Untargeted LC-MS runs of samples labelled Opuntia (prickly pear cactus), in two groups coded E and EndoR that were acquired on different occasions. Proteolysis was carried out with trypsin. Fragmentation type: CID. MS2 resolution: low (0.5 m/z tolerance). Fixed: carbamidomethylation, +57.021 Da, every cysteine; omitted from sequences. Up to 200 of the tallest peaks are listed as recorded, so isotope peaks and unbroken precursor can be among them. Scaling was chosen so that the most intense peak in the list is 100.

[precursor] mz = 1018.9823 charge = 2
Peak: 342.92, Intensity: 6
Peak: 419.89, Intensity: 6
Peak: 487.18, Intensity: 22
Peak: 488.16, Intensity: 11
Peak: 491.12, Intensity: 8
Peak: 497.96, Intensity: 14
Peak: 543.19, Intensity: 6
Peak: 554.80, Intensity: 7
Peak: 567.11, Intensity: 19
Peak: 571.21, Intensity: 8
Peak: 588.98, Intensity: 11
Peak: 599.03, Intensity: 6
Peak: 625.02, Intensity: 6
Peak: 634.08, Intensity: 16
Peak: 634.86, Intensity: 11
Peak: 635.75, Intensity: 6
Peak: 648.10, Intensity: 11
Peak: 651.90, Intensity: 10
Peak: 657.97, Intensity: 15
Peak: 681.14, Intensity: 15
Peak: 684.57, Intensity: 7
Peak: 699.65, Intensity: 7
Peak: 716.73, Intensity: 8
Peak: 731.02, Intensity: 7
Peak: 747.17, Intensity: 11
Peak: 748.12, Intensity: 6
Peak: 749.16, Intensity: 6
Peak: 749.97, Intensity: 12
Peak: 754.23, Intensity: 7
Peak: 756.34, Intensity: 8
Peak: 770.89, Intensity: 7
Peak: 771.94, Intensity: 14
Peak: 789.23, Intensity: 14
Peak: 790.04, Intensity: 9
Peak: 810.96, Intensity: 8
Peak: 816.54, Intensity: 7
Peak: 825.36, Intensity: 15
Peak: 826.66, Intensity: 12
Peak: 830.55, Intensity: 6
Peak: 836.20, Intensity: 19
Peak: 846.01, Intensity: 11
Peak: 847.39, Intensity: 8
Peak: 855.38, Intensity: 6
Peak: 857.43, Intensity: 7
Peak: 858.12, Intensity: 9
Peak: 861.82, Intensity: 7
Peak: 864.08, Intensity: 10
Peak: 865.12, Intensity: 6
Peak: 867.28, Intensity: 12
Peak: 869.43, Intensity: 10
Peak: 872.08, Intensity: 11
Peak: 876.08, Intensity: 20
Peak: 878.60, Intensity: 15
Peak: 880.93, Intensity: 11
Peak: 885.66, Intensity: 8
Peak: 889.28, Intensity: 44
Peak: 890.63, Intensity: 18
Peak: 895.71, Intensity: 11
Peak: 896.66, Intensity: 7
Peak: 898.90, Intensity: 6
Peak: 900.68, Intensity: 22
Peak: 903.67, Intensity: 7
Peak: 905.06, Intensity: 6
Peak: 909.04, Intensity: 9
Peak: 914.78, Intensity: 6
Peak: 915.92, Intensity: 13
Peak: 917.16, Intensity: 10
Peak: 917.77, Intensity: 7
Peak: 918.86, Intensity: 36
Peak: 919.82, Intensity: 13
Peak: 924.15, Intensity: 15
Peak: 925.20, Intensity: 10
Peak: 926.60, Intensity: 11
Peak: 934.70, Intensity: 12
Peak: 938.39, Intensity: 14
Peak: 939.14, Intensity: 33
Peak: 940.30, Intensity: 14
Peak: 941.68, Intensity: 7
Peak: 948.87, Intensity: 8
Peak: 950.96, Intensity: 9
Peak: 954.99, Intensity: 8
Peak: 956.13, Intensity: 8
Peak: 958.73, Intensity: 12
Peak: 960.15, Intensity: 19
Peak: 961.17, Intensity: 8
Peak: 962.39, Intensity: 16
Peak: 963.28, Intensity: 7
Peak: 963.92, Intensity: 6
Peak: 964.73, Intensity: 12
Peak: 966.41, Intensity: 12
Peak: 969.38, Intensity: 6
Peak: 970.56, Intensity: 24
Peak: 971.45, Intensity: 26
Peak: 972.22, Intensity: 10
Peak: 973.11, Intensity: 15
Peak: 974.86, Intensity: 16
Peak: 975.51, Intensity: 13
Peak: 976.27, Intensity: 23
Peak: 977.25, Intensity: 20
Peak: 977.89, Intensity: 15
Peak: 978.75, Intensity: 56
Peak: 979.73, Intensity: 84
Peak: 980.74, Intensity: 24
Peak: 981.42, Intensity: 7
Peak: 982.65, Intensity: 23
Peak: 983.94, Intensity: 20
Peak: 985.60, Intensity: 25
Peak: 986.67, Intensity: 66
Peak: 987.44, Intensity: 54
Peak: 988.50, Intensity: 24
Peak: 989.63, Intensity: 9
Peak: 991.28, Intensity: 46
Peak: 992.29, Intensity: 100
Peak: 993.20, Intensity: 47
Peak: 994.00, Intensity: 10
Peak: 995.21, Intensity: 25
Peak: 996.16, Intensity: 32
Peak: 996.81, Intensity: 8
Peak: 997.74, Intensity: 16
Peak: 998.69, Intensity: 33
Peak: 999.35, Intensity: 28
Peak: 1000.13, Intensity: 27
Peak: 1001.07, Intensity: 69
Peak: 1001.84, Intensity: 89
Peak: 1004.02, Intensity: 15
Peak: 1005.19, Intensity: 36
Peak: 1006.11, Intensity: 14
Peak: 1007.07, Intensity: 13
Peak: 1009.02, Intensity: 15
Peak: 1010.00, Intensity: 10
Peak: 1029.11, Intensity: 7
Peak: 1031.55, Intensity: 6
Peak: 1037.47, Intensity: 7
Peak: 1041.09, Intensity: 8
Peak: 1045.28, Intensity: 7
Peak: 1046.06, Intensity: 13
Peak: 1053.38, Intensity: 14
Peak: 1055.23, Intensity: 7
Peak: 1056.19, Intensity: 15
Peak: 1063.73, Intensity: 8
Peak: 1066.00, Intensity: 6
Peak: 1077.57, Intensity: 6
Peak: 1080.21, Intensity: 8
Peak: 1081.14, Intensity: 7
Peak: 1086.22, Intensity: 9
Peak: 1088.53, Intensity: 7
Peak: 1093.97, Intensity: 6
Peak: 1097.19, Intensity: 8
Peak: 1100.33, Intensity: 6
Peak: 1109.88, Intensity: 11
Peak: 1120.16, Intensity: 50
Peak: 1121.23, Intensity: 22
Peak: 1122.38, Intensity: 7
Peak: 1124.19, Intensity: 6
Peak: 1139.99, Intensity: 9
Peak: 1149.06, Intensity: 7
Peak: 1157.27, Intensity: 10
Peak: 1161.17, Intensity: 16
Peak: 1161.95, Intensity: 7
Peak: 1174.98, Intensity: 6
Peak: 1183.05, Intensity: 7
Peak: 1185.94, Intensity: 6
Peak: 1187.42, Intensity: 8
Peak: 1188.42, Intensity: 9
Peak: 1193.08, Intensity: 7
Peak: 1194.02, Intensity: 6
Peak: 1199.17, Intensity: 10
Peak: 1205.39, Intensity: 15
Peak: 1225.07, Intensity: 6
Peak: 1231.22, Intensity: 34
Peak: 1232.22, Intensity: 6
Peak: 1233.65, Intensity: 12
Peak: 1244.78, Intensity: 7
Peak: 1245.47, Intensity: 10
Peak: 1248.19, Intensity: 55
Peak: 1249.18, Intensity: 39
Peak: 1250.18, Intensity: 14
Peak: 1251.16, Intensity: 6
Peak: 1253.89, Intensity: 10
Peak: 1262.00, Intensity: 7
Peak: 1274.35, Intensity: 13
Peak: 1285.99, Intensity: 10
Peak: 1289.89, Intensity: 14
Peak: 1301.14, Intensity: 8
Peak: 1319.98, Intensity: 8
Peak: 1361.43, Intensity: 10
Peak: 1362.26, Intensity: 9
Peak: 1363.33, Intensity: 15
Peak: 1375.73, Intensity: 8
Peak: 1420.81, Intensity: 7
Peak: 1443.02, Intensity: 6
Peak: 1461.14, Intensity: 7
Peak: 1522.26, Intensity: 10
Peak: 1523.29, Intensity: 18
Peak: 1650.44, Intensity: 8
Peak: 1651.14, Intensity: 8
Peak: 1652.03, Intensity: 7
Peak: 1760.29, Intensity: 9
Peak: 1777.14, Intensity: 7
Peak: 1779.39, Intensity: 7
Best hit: SIGEECIQEDELM(+15.99)NLLK
Confidence: secure, 99%
Modifications: oxidation on M13
Elemental formula: C84H141N21O33S2
Calculated mass: 2035.9442 Da
Error: +2.9 ppm
Explained intensity: 16%
Bond coverage: 10 of 16
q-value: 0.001
Neutral mass: 2035.950 Da
Assigned peaks: {"1248.19": "y10+", "1120.16": "y9+", "991.28": "y8+", "1249.18": "y10+ iso1", "918.86": "y15++", "1121.23": "y9+ iso1", "487.18": "y4+ or y8-H2O++", "876.08": "y7+", "634.08": "y5+", "1161.17": "b10+", "657.97": "b6-H2O+", "681.14": "y11++", "789.23": "b7+", "497.96": "b5-H2O+", "1046.06": "b9+", "747.17": "y6+", "1361.43": "y11+", "1362.26": "y11+ iso1", "790.04": "b7+ iso1", "1650.44": "y13+", "1779.39": "y14+", "1029.11": "b9-NH3+", "770.89": "b7-H2O+", "748.12": "y6+ iso1"}